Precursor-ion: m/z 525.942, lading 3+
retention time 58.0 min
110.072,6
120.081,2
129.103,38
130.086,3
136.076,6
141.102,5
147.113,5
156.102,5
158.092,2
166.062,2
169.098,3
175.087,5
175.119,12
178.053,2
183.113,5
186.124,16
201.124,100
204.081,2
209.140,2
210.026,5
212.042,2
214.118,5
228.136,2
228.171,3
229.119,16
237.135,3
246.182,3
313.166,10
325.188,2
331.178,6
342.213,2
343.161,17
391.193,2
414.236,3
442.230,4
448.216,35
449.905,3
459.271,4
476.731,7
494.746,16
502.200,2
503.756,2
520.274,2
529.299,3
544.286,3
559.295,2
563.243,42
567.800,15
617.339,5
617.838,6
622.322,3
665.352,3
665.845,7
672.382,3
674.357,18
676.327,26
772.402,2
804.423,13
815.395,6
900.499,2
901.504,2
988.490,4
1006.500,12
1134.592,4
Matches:
* DINVKW(ox)KIDGSER: probable, 90%
Mods: oxidation on W6
Monoisotopic mass: 1574.8053 Da
Intensity explained: 74%
Precursor neutral mass: 1574.804 Da
Ion assignments: 175.119 is y_1 | 391.193 is y_3 | 448.216 is y_4 | 563.243 is y_5 | 676.327 is y_6 | 804.423 is y_7 | 1006.500 is y_8 | 503.756 is y_8²⁺ | 1134.592 is y_9 | 567.800 is y_9²⁺ | 617.339 is y_10²⁺ | 674.357 is y_11²⁺ | 449.905 is y_11³⁺ | 229.119 is b_2 | 343.161 is b_3 | 442.230 is b_4 | 772.402 is b_6 | 900.499 is b_7 | 158.092 is y_1-NH3 | 988.490 is y_8-H2O | 494.746 is y_8-H2O²⁺ | 665.352 is y_11-H2O²⁺ | 665.845 is y_11-NH3²⁺ | 201.124 is a_2 | 414.236 is a_4 | 520.274 is precursor-NH3³⁺ | 186.124 is internal NV-CO | 214.118 is internal NV | 228.136 is internal IN | 228.171 is internal VK | 331.178 is internal KW(ox) | 342.213 is internal NVK | 459.271 is internal KW(ox)K | 544.286 is internal NVKW(ox) | 617.838 is y_10²⁺+i

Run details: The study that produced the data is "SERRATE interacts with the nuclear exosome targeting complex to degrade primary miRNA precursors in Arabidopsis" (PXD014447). The biological material was derived from Arabidopsis thaliana. The digesting enzyme was trypsin. Source instrument: Q Exactive.